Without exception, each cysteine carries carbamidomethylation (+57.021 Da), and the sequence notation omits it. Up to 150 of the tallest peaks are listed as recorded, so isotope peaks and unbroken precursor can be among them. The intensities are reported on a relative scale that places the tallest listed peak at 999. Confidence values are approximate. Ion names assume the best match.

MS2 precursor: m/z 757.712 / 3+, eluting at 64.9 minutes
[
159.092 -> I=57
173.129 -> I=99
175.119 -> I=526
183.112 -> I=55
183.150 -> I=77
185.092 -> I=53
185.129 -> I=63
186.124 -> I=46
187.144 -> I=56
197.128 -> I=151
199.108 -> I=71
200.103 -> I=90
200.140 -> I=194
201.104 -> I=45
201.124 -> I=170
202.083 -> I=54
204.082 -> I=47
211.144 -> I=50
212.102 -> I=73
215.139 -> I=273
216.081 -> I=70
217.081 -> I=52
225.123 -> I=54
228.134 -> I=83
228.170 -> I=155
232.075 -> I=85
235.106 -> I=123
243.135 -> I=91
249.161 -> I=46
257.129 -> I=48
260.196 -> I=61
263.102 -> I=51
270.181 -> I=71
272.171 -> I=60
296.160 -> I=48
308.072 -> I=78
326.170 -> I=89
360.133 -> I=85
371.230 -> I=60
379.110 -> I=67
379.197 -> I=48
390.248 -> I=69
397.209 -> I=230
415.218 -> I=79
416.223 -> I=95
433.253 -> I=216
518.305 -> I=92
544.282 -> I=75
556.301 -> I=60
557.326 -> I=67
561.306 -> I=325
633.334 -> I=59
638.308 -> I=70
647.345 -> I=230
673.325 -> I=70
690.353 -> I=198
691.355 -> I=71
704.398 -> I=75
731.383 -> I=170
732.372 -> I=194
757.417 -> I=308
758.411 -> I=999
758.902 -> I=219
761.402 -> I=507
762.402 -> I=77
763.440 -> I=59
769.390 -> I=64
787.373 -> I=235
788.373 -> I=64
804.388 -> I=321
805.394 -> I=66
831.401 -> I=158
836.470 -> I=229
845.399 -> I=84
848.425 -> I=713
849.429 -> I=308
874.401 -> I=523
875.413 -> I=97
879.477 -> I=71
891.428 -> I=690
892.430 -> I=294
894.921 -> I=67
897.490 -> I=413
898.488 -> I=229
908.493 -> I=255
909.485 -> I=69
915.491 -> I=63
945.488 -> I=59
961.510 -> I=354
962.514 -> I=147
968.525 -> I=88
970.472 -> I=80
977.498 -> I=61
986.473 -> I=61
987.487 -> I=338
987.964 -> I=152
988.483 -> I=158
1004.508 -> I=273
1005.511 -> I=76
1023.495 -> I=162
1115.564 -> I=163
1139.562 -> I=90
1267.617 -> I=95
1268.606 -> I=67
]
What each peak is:
175.119 → y1
211.144 → b2-NH3
228.170 → b2
360.133 → int(CAQ)
416.223 → y3-NH3
433.253 → y3
544.282 → y4-NH3
557.326 → b5
561.306 → y4
673.325 → y5-NH3
690.353 → y5
691.355 → y5 isotope
704.398 → b6
787.373 → y6-NH3
788.373 → y6-NH3 isotope
804.388 → y6
805.394 → y6 isotope
874.401 → y7-NH3
891.428 → y7
892.430 → y7 isotope
908.493 → b8
987.487 → y8-NH3
988.483 → y8-NH3 isotope
1004.508 → y8
1005.511 → y8 isotope
1115.564 → y9-NH3
1139.562 → b10
1267.617 → b11
Suggested sequence: VKLTDFGFCAQLSNEQSK[Carbamyl]R 90%
PTMs: carbamylation on K18
Explained intensity: 36%
Backbone bonds with an ion: 12 of 18
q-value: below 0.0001
Taxon: Dreissena polymorpha
Measured neutral mass: 2270.114 Da
Residues whose order the peaks leave open: V1-K2, L3-D5, G7-F8, C9-A10, S17-K18

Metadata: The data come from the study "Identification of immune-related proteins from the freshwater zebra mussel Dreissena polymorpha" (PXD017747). This one is from Dreissena polymorpha. Digested with trypsin. The instrument used was Q Exactive HF.